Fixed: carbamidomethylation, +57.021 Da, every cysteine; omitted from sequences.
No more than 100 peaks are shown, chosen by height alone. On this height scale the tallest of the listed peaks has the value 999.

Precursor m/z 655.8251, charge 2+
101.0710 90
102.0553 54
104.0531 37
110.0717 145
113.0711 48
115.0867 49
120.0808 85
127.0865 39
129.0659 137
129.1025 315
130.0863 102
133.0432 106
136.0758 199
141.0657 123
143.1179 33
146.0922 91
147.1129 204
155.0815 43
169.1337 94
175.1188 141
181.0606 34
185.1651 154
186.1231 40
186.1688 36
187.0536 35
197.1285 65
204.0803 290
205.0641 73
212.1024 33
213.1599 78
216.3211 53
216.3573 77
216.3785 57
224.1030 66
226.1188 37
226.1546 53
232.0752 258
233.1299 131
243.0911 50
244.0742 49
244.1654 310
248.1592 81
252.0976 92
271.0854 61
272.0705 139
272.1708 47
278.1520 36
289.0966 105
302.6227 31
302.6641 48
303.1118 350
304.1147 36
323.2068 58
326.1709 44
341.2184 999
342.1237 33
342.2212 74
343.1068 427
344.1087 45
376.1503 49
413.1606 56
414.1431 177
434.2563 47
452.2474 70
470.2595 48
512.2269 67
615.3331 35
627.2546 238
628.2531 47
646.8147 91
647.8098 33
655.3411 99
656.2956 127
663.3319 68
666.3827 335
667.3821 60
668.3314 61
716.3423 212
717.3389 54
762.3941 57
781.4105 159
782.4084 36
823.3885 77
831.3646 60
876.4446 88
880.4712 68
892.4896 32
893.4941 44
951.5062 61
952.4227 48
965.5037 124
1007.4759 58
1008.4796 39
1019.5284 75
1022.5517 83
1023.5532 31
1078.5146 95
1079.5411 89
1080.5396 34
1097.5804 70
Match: QCAAVDPVEPPK
Conf.: secure, 99%
Molecular formula: C56H91N15O19S; Precursor mass error: +1.5 ppm; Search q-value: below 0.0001; From protein: hydroxyacylglutathione hydrolase (EmuJ_000704000, A0A068Y8E0); Location: 46-57; Species: Echinococcus multilocularis
Ion assignments:
ion	m/z
a1	101.0710
Imm-E	102.0553
y1-H2O	129.1025
y1-NH3	130.0863
Imm-C(cam)	133.0432
y1	147.1129
PV-CO internal	169.1337
PV internal	197.1285
CA-CO internal	204.0803
y2-H2O	226.1546
CA internal	232.0752
y2	244.1654
b2-H2O	271.0854
b2-NH3	272.0705
b2	289.0966
CAA internal	303.1118
CAA internal M+1	304.1147
y3-H2O	323.2068
PVE internal	326.1709
y3	341.2184
b3-H2O	342.1237
y3 M+1	342.2212
b3-NH3	343.1068
b3-NH3 M+1	344.1087
b4-H2O	413.1606
b4-NH3	414.1431
y4-H2O	452.2474
y4	470.2595
b5-H2O	512.2269
b6-H2O	627.2546
b6-H2O M+1	628.2531
precursor-H2O++	646.8147
y6	666.3827
y6 M+1	667.3821
y7	781.4105
y7 M+1	782.4084
y8	880.4712
y9	951.5062
b9-H2O	952.4227
y10	1022.5517
y10 M+1	1023.5532

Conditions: organism=Echinococcus multilocularis. Recorded for this sample: material: metacestode vesicle tissue; method: nanoLC C18, Q Exactive, data-dependent label-free. Digestion protease: trypsin. Fragmentation used: HCD.